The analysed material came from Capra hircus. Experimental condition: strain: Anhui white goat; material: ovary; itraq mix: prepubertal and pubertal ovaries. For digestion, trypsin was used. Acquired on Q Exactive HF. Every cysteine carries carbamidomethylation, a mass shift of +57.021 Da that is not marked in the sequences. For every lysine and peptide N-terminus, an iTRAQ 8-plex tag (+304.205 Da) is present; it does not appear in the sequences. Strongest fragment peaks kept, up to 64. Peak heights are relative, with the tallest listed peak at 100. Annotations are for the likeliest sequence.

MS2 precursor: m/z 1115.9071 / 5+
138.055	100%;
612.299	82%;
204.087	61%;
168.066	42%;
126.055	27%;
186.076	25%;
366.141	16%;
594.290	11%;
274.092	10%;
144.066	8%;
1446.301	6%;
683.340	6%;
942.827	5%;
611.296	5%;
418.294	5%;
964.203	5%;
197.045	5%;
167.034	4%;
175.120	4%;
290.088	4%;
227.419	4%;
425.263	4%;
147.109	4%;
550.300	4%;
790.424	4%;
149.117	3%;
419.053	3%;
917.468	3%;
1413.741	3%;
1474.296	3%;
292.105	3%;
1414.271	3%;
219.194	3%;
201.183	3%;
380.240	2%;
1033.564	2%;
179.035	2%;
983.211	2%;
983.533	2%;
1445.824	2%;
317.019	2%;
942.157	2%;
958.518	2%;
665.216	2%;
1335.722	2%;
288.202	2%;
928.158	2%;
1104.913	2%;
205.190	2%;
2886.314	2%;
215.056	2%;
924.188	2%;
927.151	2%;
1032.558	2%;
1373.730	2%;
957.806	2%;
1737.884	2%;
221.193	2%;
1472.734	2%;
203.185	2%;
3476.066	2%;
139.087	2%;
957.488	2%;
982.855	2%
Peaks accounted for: no ion series assigned
What it could be: unassigned